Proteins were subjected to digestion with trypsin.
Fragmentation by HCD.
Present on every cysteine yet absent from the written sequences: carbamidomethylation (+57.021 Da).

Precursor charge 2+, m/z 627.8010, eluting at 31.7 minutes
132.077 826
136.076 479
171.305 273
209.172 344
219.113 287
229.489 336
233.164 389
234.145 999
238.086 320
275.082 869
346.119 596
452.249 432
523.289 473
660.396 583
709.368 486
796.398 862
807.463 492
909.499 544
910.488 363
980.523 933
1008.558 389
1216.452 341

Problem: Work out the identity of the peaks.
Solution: 234.145 y2 +SK | 452.249 y4 +FA | 523.289 y5 +A | 709.368 y6 +W | 796.398 y7 +S | 980.523 y9 +AL | 275.082 b2 +NC | 346.119 b3 +A | 219.113 int. AF

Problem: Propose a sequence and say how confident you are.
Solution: NCALSWAFASK [very high, 99%]

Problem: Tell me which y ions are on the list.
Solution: y2, y4, y5, y6, y7 and y9.

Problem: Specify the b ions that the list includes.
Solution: b2 and b3.

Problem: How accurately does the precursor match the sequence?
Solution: Theoretical m/z = 627.8004, thus error = +0.9 ppm.

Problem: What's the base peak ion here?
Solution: Identity of m/z 234.145: y2 - the last 2 residues (SK), charge 1+.